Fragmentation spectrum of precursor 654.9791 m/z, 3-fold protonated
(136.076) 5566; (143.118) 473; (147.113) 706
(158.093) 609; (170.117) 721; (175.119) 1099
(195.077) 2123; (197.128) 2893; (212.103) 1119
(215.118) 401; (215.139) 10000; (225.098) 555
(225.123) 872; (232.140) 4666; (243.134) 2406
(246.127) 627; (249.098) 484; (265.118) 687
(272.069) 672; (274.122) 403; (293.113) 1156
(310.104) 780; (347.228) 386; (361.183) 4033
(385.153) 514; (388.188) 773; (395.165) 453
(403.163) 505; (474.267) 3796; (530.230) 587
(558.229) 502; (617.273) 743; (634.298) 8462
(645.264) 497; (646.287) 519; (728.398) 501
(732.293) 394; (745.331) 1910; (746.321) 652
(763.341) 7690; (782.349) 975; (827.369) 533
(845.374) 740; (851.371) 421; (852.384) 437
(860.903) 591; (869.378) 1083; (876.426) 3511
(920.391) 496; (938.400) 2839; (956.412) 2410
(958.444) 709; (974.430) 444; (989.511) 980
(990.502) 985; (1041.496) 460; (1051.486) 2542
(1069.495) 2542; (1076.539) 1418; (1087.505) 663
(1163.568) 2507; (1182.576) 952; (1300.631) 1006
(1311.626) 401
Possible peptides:
1) EIYEQHSSLLEC(+57.02)LEGR | secure
Formula: C83H131N23O30S
Error: +0.1 ppm
Bonds covered: 12 of 15
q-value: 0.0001
Protein's organism: Helicobacter pylori
Precursor neutral mass: 1961.915 Da
Assignments:
* 175.119 = y1
* 232.140 = y2
* 361.183 = y3
* 474.267 = y4
* 634.298 = y5
* 763.341 = y6
* 876.426 = y7
* 989.511 = y8
* 1076.539 = y9
* 1163.568 = y10
* 1300.631 = y11
* 860.903 = y14^2
* 243.134 = b2
* 974.430 = b8
* 1087.505 = b9
* 745.331 = b12^2
* 158.093 = y1-NH3
* 617.273 = y5-NH3
* 852.384 = y14-NH3^2
* 225.123 = b2-H2O
* 388.188 = b3-H2O
* 782.349 = b6-H2O
* 869.378 = b7-H2O
* 956.412 = b8-H2O
* 1069.495 = b9-H2O
* 1182.576 = b10-H2O
* 1311.626 = b11-H2O
* 215.139 = a2
* 225.098 = internal-HS
* 246.127 = internal-C(+57.02)L-CO
* 265.118 = internal-YE-CO
* 274.122 = internal-C(+57.02)L
* 293.113 = internal-YE
* 385.153 = internal-LEC(+57.02)-H2O
* 395.165 = internal-EQH
* 403.163 = internal-LEC(+57.02)
* 558.229 = internal-YEQH
* 136.076 = Imm-Y

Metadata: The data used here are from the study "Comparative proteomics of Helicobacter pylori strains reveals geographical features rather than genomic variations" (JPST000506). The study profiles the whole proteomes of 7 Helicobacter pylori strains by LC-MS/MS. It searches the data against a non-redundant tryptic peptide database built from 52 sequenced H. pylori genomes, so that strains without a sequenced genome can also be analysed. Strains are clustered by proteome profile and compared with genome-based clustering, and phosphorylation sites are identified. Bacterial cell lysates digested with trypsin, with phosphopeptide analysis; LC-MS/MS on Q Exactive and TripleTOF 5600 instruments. Sample details: organism: Helicobacter pylori. Enzyme: trypsin.